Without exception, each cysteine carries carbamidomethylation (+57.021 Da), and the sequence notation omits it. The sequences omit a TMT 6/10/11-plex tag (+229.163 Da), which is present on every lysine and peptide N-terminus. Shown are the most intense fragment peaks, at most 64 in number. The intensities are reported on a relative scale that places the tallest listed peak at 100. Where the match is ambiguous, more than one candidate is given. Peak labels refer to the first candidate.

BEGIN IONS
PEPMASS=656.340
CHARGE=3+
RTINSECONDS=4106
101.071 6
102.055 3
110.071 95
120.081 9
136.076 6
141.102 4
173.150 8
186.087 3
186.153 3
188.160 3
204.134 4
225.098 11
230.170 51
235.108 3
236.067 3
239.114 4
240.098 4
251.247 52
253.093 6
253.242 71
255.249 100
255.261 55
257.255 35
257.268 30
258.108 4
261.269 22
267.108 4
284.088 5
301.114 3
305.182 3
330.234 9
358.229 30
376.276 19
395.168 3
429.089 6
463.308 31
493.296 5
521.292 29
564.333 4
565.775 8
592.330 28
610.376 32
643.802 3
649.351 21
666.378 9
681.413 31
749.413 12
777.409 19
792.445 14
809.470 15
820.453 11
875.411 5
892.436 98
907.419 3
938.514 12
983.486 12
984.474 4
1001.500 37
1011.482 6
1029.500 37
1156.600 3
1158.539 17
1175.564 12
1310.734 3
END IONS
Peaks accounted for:
101.071 imm. Q
102.055 imm. E
110.071 imm. H
120.081 imm. F
136.076 imm. Y
186.087 int GQ
225.098 int DH-CO
230.170 tag ion
235.108 int YA
239.114 int HE-CO
240.098 int EQ-H2O
253.093 int DH
258.108 int EQ
267.108 int HE
301.114 int GQD
330.234 a1
358.229 b1
376.276 y1
395.168 int HEQ
463.308 y2
493.296 a2
521.292 b2
564.333 a3
592.330 b3
610.376 y3
643.802 b9^2
649.351 b4
681.413 y4
749.413 a5
777.409 b5
792.445 y5-NH3
809.470 y5
875.411 b6-NH3
892.436 b6
938.514 y6
1001.500 a7
1011.482 b7-H2O
1029.500 b7
1158.539 b8
Best match: QYAGQDHEQAFSK
Estimated confidence: almost certain
Modified residues: only the fixed ones
Formula: C81[13C]8H133N21[15N]2O27
Cleavages seen: 12 of 12
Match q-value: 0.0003
Organism: Cyprinodon variegatus
Order taken from the database: none

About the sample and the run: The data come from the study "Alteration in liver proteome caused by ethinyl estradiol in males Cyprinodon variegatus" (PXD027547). The sample was prepared from Cyprinodon variegatus. Experimental condition: run type: fraction series; material: liver; sex: male; TMT mix: 5 ethinyl estradiol 100 ng/L pools and 5 solvent control (DMSO) pools; time: 7 days exposure. Proteins were digested with trypsin. The peptides were measured on LTQ Orbitrap Elite.